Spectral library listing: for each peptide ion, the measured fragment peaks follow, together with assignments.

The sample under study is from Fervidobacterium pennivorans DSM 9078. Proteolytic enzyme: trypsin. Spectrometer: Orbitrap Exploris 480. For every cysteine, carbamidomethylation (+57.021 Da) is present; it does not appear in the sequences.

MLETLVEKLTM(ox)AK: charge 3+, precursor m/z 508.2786
120.08, 43
129.10, 45 "y1-H2O"
130.09, 16 "y1-NH3"
136.08, 26
147.11, 23 "y1"
172.12, 39
183.15, 11
185.16, 11
187.14, 12
207.11, 10
213.09, 15
215.14, 33
217.14, 100 "a2"
226.55, 32
231.10, 11
240.14, 11
243.13, 19
245.13, 14 "b2"
258.14, 12
261.12, 12
326.17, 23 "internal LET-H2O"
344.18, 20 "internal LET"
360.19, 13
374.72, 13
389.24, 13
466.23, 11 "y4"
502.26, 11
528.28, 11
575.33, 17 "y10(2+)"
579.31, 15 "y5"
608.36, 11
630.85, 18 "y11-H2O(2+)"
639.85, 22 "y11(2+)"
696.40, 14 "y12(2+)"
707.42, 17 "y6"
748.43, 22
772.46, 14 "y7-CH4SO"
836.46, 29 "y7"
871.52, 17 "y8-CH4SO"
935.52, 24 "y8"
Confidence in the match: 99%

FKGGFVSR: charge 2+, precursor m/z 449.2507
120.08, 4 "Imm-F"
129.10, 25
136.08, 100
147.04, 2
147.11, 2
148.07, 3
158.09, 2 "y1-NH3"
167.05, 2
172.07, 3
175.12, 11 "y1"
186.12, 9
193.10, 9
214.12, 3
221.09, 15
226.54, 5
226.57, 3
245.12, 4 "y2-NH3"
262.15, 4 "y2"
271.14, 3
309.16, 2
316.16, 2 "b3-NH3"
333.19, 12 "b3"
335.13, 15
336.13, 2
375.24, 2
375.72, 4 "y7(2+)"
389.18, 2
406.21, 3
447.20, 2
464.23, 36
474.21, 2
563.30, 15
573.28, 4
622.33, 20 "y6"
654.33, 2
660.31, 3
677.34, 17
717.33, 13
734.36, 36
745.32, 3
Confidence in the match: 98%